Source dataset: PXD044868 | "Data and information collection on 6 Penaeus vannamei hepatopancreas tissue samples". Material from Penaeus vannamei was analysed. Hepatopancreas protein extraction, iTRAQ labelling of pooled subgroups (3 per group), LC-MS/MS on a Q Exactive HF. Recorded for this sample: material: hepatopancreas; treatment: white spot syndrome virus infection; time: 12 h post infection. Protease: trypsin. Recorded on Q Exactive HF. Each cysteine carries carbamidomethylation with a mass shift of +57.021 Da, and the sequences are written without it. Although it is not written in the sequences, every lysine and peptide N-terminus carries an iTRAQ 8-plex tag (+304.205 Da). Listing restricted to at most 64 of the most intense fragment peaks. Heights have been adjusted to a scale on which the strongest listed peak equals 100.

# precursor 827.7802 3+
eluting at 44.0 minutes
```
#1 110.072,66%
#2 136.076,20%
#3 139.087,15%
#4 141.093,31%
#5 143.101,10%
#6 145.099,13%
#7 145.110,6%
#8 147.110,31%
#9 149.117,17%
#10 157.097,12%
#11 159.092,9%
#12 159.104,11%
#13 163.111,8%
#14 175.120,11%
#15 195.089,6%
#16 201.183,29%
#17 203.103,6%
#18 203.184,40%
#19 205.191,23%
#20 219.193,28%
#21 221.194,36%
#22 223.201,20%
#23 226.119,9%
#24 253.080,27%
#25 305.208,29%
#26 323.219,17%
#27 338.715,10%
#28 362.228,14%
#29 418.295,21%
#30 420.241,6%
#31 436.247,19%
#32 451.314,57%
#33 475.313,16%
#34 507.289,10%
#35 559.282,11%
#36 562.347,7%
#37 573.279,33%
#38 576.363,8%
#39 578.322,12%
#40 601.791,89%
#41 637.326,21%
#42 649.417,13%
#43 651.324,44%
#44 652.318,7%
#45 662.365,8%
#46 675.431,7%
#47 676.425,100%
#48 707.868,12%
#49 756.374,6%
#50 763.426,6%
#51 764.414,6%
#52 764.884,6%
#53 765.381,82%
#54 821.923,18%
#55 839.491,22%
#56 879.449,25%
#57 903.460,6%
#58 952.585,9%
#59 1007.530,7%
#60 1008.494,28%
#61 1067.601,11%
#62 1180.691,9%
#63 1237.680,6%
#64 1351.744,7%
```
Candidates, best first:
1. MAAVSDEHGVLDLYPQK - confident
PTMs: only the fixed ones
Elemental formula: C96[13C]14H177N27[15N]2O33S
Monoisotopic mass: 2480.3195 Da
Mass error: -0.3 ppm
Backbone bonds with an ion: 14 of 16
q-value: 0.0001
From protein: Beta-glucuronidase (C7M84_000858, A0A3R7SXU2)
Protein positions: 296-312
Species: Penaeus vannamei
Assigned peaks: y1 +K at 451.314 | y3 +PQ at 676.425 | y3(2+) at 338.715 | y4 +Y at 839.491 | y5 +L at 952.585 | y6 +D at 1067.601 | y7 +L at 1180.691 | b1 +M at 436.247 | b2 +A at 507.289 | b3 +A at 578.322 | b5 +VS at 764.414 | b6 +D at 879.449 | b7 +E at 1008.494 | b8(2+) +H at 573.279 | b9(2+) +G at 601.791 | b10(2+) +V at 651.324 | b11(2+) +L at 707.868 | b12(2+) +D at 765.381 | b13(2+) +L at 821.923 | b14(2+) +Y at 903.460 | y2-NH3 at 562.347 | b12-H2O(2+) at 756.374 | int. GV at 157.097 | int. PQ at 226.119 | imm H at 110.072 | imm Y at 136.076